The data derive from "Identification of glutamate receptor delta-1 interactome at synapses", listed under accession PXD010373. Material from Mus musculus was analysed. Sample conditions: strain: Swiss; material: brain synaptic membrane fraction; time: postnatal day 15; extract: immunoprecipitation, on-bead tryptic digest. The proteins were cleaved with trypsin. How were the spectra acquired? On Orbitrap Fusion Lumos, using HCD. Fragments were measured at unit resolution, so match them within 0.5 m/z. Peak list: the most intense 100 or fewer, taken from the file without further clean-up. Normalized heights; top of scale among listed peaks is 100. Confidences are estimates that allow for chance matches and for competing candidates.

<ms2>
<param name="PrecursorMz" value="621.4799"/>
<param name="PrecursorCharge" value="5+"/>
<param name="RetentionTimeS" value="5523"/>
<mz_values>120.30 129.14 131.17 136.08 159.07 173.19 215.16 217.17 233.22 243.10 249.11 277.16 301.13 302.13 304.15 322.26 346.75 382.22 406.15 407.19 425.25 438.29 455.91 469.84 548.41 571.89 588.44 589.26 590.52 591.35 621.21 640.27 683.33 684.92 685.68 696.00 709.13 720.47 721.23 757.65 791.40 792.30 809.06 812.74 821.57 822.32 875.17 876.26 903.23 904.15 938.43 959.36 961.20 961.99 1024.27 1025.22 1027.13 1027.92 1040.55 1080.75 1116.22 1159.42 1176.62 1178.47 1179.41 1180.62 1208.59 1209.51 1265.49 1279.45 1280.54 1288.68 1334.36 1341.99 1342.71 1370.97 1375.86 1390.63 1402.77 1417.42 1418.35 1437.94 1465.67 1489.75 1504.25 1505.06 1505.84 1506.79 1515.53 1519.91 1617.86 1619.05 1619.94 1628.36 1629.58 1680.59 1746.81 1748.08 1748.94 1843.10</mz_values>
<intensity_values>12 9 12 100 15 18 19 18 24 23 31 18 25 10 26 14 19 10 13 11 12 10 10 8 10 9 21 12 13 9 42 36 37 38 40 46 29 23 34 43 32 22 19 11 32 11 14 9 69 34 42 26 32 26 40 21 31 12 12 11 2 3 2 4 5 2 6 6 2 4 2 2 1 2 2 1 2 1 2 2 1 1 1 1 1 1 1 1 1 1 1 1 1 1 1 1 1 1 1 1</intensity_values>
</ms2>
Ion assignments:
mz,ion
120.30,imm. F
136.08,imm. Y
304.15,b5++
425.25,y3
438.29,y7++
469.84,b8++
588.44,y4
640.27,y11++
684.92,y17+++
709.13,y12++
720.47,b6
791.40,b7
938.43,b8
961.20,y16++
1027.13,y17++
1208.59,y10
Match: GYDRDIAFIMDDFQHAMSDSEAYHLR [near certain, 99%]
Calculated monoisotopic mass: 3102.3600 Da | Precursor error: +1.0 ppm | Share of listed intensity explained: 31% | Backbone bonds with an ion: 12 of 25 | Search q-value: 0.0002 | Residues whose order the peaks leave open: G1-D5, D11-Q14, M17-D19, S20-A22, H24-R26